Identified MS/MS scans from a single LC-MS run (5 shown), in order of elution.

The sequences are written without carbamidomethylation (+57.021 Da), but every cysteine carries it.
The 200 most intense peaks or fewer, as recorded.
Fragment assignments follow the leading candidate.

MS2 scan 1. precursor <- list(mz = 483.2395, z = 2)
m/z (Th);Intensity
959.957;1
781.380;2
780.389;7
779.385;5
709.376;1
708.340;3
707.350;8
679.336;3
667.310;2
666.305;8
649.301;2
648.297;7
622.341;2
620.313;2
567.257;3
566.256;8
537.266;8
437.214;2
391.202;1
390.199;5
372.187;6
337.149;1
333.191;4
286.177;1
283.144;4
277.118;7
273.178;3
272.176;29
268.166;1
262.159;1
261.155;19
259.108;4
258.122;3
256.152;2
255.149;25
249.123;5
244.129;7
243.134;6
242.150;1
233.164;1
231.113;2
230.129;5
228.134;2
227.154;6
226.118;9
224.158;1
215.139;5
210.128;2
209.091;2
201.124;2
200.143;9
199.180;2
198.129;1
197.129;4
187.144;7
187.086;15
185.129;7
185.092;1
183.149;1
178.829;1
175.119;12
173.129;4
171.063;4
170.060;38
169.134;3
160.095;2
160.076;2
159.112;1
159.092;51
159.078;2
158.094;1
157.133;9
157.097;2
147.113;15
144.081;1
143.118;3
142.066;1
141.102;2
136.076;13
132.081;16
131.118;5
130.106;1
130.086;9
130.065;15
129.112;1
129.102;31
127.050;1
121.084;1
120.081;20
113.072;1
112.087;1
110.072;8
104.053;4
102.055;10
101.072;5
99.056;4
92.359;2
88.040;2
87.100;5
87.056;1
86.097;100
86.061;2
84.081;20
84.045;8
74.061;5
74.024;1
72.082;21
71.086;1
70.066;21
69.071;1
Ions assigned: imm L/I 86.097; imm W 159.092; y1-H2O 129.102; a2 272.176; imm F 120.081; imm K-NH3 84.081; y2 261.155; y1 147.113; imm E 102.055; y1-NH3 130.086; imm E-H2O 84.045; y4 537.266; y5 666.305; y2-NH3 244.129; y5-H2O 648.297; y3-H2O 372.187; y6 779.385; imm L/I M+1 87.100; y3 390.199; a2 M+1 273.178; y5 M+1 667.310; imm W M+1 160.095; y5-H2O M+1 649.301; imm N 87.056; y2 M+1 262.159; imm F M+1 121.084; y3 M+1 391.202
Peptide: WIEFENK (prob. 99%)

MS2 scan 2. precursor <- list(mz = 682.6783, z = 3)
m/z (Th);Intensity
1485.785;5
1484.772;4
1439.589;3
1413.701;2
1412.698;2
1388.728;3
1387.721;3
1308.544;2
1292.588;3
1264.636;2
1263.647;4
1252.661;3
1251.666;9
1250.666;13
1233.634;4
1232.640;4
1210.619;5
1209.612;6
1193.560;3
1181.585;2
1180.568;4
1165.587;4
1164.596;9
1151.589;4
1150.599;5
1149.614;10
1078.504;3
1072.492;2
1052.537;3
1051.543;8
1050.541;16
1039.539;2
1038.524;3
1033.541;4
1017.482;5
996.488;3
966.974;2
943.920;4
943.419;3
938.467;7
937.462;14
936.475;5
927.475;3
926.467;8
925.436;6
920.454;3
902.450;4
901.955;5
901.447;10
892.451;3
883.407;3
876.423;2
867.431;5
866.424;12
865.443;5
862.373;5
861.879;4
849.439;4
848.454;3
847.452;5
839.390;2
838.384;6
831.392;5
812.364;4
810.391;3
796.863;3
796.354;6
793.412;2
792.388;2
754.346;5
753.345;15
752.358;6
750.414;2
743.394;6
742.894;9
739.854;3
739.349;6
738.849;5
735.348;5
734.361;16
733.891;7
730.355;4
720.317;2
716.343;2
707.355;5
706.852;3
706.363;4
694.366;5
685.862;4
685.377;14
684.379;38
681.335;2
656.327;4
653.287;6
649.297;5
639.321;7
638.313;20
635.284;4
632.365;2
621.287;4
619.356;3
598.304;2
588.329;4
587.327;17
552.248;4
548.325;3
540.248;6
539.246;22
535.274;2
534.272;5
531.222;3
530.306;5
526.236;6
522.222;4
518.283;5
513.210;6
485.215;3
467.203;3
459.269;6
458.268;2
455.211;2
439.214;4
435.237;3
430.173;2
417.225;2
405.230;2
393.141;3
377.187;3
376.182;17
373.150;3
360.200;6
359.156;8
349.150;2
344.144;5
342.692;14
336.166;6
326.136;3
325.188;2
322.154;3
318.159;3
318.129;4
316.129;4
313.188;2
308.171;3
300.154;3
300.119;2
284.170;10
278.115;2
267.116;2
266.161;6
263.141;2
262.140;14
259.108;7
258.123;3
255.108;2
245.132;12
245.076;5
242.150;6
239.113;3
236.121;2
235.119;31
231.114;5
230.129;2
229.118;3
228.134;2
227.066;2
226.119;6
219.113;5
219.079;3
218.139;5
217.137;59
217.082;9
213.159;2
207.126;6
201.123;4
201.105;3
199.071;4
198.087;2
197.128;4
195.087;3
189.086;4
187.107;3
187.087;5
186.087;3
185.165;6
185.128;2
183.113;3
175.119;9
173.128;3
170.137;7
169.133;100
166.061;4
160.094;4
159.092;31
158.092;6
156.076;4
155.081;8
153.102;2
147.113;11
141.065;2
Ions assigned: a2 217.137; y4 539.246; y5 638.313; y3 376.182; y9 1050.541; y6 753.345; y2 262.140; y8 937.462; y11 1250.666; y7 866.424; b2 245.132; y1 147.113; y16^2 901.447; y10 1149.614; y11 M+1 1251.666; y13^2 742.894; y9 M+1 1051.543; y3-NH3 359.156; y13-H2O^2 733.891; y8 M+1 938.467; y5 M+1 639.321; y13^2 M+1 743.394; internal-TPH 336.166; y4 M+1 540.248; y7 M+1 867.431; y16^2 M+1 901.955; y13 M+1 1485.785; y6 M+1 754.346; a2 M+1 218.139; y12^2 694.366; y4-NH3 522.222; y11-H2O 1232.640; y13 1484.772; y5-NH3 621.287; y11-H2O M+1 1233.634; internal-SET 318.129; y16^2 M+2 902.450; internal-PHTV 435.237; internal-ALD 300.154; y11 M+2 1252.661; y16-H2O^2 892.451; y12 M+1 1388.728; internal-PHTVLA 619.356; y12 1387.721; b9 996.488; y3 M+1 377.187; internal-YND 393.141; y2 M+1 263.141; internal-SET-H2O 300.119; y14^2 793.412; y17^2 966.974
Peptide: LMSETPHTVLALDVYNDK (prob. 99%)

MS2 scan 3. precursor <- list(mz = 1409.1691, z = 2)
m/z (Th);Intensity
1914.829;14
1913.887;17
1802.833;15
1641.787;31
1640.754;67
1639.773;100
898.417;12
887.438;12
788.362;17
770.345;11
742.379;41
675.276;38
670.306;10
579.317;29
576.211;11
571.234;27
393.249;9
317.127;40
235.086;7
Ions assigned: y15 1639.773; y6 742.379; internal-VCG 317.127; b7 675.276; y5 579.317; internal-PGTEGE 571.234; b8 788.362; y17-NH3 1913.887; y16 1802.833; b9 887.438; b8-H2O 770.345; b6 576.211; y3 393.249
Peptide: SGDVCGVLVQYPGTEGEVLDYGEFVK (prob. 90%)

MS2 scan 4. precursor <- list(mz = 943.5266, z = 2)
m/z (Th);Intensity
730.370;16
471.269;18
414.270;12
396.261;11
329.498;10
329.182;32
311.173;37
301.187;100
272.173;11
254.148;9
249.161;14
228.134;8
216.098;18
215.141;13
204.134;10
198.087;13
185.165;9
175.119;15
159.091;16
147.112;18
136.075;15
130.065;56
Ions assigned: y3 301.187; b3-H2O 311.173; b3 329.182; y1 147.112; b2 216.098; b2-H2O 198.087; y4 414.270; y4-H2O 396.261; y2 204.134; internal-IN 228.134
Peptide: QSLINAGGIIEQTFLPGK (prob. 90%)

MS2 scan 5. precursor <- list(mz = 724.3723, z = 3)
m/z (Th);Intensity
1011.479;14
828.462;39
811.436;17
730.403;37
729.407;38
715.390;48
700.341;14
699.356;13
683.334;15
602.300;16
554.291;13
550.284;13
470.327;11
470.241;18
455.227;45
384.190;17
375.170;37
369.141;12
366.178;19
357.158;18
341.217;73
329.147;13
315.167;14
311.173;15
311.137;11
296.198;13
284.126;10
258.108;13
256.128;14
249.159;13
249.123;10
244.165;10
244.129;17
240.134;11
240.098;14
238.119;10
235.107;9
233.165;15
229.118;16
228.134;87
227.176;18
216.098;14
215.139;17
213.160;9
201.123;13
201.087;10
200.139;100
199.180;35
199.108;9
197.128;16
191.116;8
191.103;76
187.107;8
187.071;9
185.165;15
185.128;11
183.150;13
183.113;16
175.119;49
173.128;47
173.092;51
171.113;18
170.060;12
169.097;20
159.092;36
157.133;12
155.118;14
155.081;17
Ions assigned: a2 200.139; b2 228.134; y2 191.103; b3 341.217; y2-H2O 173.092; b6 715.390; internal-PASQA 455.227; b7 828.462; internal-ICT 375.170; internal-ICT-H2O 357.158; internal-PASQ 384.190; b7-NH3 811.436; y3-H2O 244.129; b5 602.300; internal-PAS 256.128; y4-H2O 315.167; internal-EQA 329.147; internal-PASQAV 554.291; internal-EQA-H2O 311.137; internal-PAS-H2O 238.119
Peptide: NLICTLLPASQAVEEQAAATA (prob. 90%)

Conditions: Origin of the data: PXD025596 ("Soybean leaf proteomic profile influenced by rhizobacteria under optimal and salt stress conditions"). Source organism: Glycine max. Leaf protein extracted with a plant total protein kit after methanol/acetone washes, tryptic digestion, shotgun LC-MS/MS on Orbitrap, Mascot search against soybean RefSeq. Recorded for this sample: material: leaf; setting: growth chamber, vermiculite; time: 28 days after planting. The protease used was trypsin. The experiment used Q Exactive HF as its mass spectrometer.